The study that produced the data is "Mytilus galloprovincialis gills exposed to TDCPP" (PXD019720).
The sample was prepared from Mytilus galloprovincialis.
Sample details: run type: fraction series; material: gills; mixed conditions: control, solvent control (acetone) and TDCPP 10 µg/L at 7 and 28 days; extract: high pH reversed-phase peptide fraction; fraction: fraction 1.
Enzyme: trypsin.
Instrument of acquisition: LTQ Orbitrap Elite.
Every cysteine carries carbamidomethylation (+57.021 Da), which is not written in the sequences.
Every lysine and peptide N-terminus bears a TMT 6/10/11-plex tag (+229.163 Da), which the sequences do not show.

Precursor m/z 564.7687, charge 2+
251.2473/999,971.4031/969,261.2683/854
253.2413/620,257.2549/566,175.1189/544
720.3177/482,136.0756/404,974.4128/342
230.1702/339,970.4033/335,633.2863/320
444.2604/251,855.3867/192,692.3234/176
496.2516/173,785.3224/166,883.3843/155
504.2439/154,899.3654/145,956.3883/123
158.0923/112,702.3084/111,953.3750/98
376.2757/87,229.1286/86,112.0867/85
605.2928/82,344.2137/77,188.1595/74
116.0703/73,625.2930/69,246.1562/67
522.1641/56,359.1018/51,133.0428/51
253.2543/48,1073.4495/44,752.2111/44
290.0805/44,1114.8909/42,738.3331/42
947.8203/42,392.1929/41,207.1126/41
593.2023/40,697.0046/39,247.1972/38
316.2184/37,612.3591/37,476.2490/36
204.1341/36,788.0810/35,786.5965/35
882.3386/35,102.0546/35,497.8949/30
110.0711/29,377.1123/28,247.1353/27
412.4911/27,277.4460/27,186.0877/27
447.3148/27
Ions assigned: {"y1": 175.1189, "y2": 246.1562, "y4": 496.2516, "y5": 625.2930, "y6": 785.3224, "b1": 344.2137, "b2": 504.2439, "b3": 633.2863, "b4": 720.3177, "b5": 883.3843, "y1-NH3": 158.0923, "y2-NH3": 229.1286, "y3-NH3": 392.1929, "b4-H2O": 702.3084, "a1": 316.2184, "a2": 476.2490, "a3": 605.2928, "a4": 692.3234, "a5": 855.3867, "int. CES-H2O": 359.1018, "int. CES": 377.1123, "imm(E)": 102.0546, "imm(R-NH3)": 112.0867, "imm(C(cam))": 133.0428, "imm(Y)": 136.0756, "intact tag": 230.1702}
Best candidate: NCESYAR
Assignment confidence: high
Next best: none
PTMs: only the fixed ones | Calculated mass: 1127.5232 Da | Precursor error: -0.4 ppm